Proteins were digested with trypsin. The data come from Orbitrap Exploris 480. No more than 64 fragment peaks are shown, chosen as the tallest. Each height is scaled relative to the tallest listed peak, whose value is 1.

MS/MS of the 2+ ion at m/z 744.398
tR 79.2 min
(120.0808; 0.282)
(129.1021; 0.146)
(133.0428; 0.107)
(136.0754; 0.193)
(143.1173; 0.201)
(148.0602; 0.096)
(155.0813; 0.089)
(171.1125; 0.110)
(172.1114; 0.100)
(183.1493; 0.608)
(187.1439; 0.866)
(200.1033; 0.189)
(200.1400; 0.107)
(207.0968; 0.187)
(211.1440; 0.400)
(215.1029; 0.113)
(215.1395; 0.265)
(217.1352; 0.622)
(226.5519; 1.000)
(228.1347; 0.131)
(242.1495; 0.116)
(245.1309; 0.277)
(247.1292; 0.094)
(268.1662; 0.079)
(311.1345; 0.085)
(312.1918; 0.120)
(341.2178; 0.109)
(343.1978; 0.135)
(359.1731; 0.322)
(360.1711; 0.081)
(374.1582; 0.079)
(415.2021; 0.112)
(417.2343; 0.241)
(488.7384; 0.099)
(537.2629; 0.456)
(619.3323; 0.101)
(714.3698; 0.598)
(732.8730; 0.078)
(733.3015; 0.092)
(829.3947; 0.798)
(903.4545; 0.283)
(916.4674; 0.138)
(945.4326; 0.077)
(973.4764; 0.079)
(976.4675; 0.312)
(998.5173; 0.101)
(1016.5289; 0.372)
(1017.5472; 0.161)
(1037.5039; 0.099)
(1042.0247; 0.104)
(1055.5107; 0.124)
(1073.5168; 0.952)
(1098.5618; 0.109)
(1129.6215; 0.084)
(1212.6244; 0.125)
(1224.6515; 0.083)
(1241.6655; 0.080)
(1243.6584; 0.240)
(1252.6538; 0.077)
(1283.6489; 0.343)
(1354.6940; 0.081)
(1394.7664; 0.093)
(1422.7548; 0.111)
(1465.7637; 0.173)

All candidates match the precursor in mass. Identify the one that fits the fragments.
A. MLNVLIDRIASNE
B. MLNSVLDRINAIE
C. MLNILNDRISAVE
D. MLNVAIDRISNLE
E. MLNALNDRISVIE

MLNILNDRISAVE, labeled C.

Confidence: near certain
Assignments:
- y1, 148.0602
- a2, 217.1352
- b2, 245.1309
- y2, 247.1292
- b3, 359.1731
- y8, 903.4545
- y9-H2O, 998.5173
- y9, 1016.5289
- y10, 1129.6215
- b11-NH3, 1224.6515
- b11, 1241.6655
- y11, 1243.6584